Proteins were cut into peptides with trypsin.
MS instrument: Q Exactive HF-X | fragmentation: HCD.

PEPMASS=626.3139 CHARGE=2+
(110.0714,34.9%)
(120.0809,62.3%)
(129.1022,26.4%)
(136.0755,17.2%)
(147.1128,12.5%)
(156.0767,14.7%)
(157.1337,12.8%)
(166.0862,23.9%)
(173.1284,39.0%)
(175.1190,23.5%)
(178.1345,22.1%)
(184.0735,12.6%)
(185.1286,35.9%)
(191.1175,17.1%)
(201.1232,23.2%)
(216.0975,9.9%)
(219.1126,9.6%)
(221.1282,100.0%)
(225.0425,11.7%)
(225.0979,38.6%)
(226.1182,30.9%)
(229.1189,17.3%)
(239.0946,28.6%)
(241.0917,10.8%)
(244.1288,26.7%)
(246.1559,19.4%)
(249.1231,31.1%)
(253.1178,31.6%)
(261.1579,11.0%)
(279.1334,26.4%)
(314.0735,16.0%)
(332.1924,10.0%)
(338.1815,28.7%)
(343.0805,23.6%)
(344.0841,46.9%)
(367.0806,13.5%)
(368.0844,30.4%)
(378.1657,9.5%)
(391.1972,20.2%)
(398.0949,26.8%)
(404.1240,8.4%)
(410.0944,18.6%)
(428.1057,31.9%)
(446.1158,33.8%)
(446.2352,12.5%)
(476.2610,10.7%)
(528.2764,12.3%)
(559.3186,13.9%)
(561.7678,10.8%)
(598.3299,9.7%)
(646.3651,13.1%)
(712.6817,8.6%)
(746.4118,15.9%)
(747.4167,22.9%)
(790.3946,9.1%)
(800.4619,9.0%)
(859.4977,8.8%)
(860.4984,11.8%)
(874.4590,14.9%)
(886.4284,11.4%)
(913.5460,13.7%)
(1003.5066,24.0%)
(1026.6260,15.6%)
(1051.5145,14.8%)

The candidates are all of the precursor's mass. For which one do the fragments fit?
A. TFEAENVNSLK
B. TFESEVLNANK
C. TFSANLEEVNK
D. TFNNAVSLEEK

(B)
The matched b and y ions number 5 for A, 9 for B, 4 for C and 3 for D.

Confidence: 99%
Matched peaks:
- 120.0809: imm F
- 129.1022: y1-H2O+
- 147.1128: y1+
- 221.1282: a2+
- 244.1288: y2-NH3+
- 249.1231: b2+
- 261.1579: y2+
- 332.1924: y3+
- 378.1657: b3+
- 446.2352: y4+
- 559.3186: y5+
- 874.4590: y8+
- 1003.5066: y9+